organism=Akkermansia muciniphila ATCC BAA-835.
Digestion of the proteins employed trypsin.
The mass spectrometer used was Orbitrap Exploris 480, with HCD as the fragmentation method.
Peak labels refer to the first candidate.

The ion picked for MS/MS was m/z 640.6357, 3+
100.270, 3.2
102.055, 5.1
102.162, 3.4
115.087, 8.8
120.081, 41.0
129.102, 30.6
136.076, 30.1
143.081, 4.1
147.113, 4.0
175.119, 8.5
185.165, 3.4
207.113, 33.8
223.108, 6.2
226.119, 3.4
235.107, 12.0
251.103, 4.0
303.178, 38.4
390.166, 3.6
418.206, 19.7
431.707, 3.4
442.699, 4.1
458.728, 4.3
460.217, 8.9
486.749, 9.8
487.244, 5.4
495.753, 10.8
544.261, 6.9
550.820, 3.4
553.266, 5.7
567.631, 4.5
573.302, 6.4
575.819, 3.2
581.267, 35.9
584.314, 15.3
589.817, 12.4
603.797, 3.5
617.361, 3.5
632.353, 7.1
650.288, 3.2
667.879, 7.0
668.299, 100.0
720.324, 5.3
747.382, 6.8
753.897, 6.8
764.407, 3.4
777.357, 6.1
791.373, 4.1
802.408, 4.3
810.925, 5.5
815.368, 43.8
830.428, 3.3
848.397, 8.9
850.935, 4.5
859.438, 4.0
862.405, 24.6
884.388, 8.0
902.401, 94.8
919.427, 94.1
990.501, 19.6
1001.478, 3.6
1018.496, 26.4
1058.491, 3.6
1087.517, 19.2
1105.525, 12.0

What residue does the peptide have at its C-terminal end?
R, arginine.

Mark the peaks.
- 668.299: y6
- 902.401: y8
- 919.427: b9
- 815.368: y7
- 120.081: immonium F
- 303.178: y3
- 581.267: y5
- 207.113: internal SF-CO
- 136.076: immonium Y
- 1018.496: b10
- 862.405: b8
- 418.206: y4
- 990.501: a10
- 1087.517: b11-H2O
- 584.314: b6
- 235.107: internal SF
- 1105.525: b11
- 460.217: b9 2+
- 115.087: a2
- 175.119: y1
- 884.388: y8-H2O
- 544.261: b11-H2O 2+
- 747.382: b7
- 223.108: internal SY-CO
- 553.266: b11 2+
- 143.081: b2
- 442.699: y8-H2O 2+
- 251.103: internal SY
- 1058.491: y10
- 1001.478: y9
- 431.707: b8 2+
- 650.288: y6-H2O

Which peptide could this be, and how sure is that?
AAGRLDYDGVSFSYDGAR
ID confidence: 99%

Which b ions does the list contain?
b2, b6, b7, b8, b9, b10 and b11.

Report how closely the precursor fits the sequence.
Theoretical m/z 640.6343; mass error +2.2 ppm.